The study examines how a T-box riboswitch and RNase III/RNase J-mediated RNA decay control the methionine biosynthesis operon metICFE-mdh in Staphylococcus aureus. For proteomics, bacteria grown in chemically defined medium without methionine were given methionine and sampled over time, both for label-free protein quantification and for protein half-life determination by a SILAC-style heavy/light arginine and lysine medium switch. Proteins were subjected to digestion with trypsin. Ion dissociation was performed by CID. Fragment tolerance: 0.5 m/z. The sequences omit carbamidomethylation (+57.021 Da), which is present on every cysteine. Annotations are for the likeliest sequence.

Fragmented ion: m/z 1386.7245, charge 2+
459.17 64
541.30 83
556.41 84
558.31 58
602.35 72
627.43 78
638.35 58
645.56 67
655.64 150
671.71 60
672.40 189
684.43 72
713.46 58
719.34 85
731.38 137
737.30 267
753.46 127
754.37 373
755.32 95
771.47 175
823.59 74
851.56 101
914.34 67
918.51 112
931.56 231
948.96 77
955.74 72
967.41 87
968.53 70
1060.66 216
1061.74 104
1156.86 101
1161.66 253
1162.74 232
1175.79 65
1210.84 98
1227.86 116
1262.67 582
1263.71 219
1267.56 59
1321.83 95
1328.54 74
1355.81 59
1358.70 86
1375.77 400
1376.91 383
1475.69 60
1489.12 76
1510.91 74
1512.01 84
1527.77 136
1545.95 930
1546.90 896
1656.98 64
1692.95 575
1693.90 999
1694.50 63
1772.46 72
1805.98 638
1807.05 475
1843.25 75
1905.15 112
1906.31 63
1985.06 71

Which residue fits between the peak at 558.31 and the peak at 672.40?
A gap of 114.09 fits asparagine (N), residue mass 114.04.

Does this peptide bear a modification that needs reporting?
No, none.

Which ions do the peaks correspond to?
y5 at 602.35 | y6 +E at 731.38 | y8 +SI at 931.56 | y9 +E at 1060.66 | y10 +T at 1161.66 | y11 +T at 1262.67 | y12 +L at 1375.77 | y14 +GI at 1545.95 | y15 +F at 1692.95 | y16 +I at 1805.98 | y17 +V at 1905.15 | b5 at 558.31 | b6 +N at 672.40 | b7 +V at 771.47 | b9 +PV at 967.41 | b11 +IF at 1227.86 | b14 +GIL at 1510.91 | y6-H2O at 713.46 | y12-NH3 at 1358.70 | y18-NH3 at 1985.06 | b5-NH3 at 541.30 | b7-H2O at 753.46 | b7-NH3 at 754.37 | b8-NH3 at 851.56 | b11-NH3 at 1210.84 | b7-NH3 13C at 755.32 | y9 13C at 1061.74 | y10 13C at 1162.74 | y11 13C at 1263.71 | y12 13C at 1376.91 | b14 13C at 1512.01 | y14 13C at 1546.90 | y16 13C at 1807.05 | y17 13C at 1906.31

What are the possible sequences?
VNDQTNVPVIFGILTTESIEQAVER (confidence 99%)

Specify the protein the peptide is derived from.
6,7-dimethyl-8-ribityllumazine synthase (ribH, A6QHU9), residues 102 to 126.

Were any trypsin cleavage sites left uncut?
Count: 0.

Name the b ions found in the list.
b5, b6, b7, b9, b11 and b14.